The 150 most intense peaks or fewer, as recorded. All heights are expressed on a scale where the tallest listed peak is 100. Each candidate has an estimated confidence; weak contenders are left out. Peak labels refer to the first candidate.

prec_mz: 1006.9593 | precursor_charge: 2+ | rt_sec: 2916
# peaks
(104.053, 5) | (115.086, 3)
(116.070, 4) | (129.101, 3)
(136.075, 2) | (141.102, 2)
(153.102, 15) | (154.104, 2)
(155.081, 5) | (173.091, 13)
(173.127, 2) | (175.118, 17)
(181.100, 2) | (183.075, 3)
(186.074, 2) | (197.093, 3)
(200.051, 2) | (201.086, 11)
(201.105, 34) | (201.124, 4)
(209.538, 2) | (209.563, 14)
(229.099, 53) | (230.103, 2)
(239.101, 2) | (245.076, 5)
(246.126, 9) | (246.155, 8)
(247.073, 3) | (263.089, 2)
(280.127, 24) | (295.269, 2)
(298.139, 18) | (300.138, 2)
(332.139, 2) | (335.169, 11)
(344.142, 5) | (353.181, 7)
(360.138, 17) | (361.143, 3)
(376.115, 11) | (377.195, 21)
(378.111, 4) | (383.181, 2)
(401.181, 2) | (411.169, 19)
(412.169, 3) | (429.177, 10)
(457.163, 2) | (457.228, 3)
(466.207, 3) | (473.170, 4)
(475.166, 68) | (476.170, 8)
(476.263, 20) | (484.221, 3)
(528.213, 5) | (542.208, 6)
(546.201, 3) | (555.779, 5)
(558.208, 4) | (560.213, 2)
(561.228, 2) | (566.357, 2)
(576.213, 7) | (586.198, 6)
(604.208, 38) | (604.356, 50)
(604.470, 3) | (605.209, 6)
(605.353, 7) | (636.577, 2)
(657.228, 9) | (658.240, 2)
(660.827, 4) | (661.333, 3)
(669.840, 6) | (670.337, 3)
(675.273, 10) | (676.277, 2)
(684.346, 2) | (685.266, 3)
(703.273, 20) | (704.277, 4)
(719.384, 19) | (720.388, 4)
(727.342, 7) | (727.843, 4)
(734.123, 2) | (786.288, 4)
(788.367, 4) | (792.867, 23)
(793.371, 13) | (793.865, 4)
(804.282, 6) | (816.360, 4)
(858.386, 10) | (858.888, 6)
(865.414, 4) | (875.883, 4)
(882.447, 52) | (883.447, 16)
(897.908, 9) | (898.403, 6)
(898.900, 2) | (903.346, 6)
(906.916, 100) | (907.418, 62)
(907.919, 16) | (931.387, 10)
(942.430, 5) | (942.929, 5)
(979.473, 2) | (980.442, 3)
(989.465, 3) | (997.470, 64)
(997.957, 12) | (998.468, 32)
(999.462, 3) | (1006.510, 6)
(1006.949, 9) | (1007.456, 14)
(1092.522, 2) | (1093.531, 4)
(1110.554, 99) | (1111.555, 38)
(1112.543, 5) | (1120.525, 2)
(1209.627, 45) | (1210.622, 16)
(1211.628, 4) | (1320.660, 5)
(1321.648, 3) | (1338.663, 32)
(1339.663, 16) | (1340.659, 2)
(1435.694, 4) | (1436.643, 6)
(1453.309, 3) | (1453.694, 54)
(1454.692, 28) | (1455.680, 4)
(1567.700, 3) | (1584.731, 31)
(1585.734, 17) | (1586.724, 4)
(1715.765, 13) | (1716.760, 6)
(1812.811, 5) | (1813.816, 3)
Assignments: 104.053: M immonium | 136.075: Y immonium | 173.091: a2 | 175.118: y1 | 183.075: b2-H2O | 201.086: b2 | 201.105: internal-PM-CO | 229.099: internal-PM | 230.103: internal-PM M+1 | 245.076: internal-DE | 246.155: y2 | 247.073: internal-MD | 263.089: internal-MM | 280.127: b3-H2O | 298.139: b3 | 300.138: internal-APM | 344.142: internal-DEV | 360.138: internal-PMM | 361.143: internal-PMM M+1 | 376.115: internal-MDE | 377.195: y3 | 378.111: internal-MMD | 401.181: a4 | 411.169: b4-H2O | 412.169: b4-H2O M+1 | 429.177: b4 | 457.228: internal-DEVL | 475.166: internal-PMMD | 476.170: internal-PMMD M+1 | 476.263: y4 | 542.208: b5-H2O | 555.779: y9++ | 560.213: b5 | 604.208: internal-PMMDE | 604.356: y5 | 605.209: internal-PMMDE M+1 | 657.228: b6-H2O | 660.827: y11-H2O++ | 661.333: y11-H2O++ M+1 | 669.840: y11++ | 670.337: y11++ M+1 | 703.273: internal-PMMDEV | 704.277: internal-PMMDEV M+1 | 719.384: y6 | 720.388: y6 M+1 | 727.342: y12++ | 727.843: y12++ M+1 | 792.867: y13++ | 793.371: y13++ M+1 | 804.282: b7 | 858.386: y14++ | 858.888: y14++ M+1 | 865.414: y7-NH3 | 882.447: y7 | 883.447: y7 M+1 | 897.908: y15-H2O++ | 898.403: y15-H2O++ M+1 | 898.900: y15-H2O++ M+2 | 903.346: b8 | 906.916: y15++ | 907.418: y15++ M+1 | 907.919: y15++ M+2 | 942.430: y16++ | 942.929: y16++ M+1 | 979.473: y8-H2O | 980.442: y8-NH3 | 997.470: y8 | 997.957: prec-H2O++ | 998.468: y8 M+1 | 1006.949: prec++ | 1007.456: prec++ M+1 | 1093.531: y9-NH3 | 1110.554: y9 | 1111.555: y9 M+1 | 1209.627: y10 | 1210.622: y10 M+1 | 1211.628: y10 M+2 | 1320.660: y11-H2O | 1338.663: y11 | 1339.663: y11 M+1 | 1340.659: y11 M+2 | 1435.694: y12-H2O | 1436.643: y12-NH3 | 1453.694: y12 | 1454.692: y12 M+1 | 1567.700: y13-NH3 | 1584.731: y13 | 1585.734: y13 M+1 | 1586.724: y13 M+2 | 1715.765: y14 | 1716.760: y14 M+1 | 1812.811: y15 | 1813.816: y15 M+1
Suggested sequence: EAPMMDEVLDYDKVMAR
Assignment confidence: 0.99
Modifications: none
Elemental formula: C85H137N21O29S3
Share of listed intensity explained: 86%
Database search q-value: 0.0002
Neutral mass: 2011.904 Da
Order not fixed by the main ion series: none

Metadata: Digest: trypsin. Spectra from Q Exactive HF.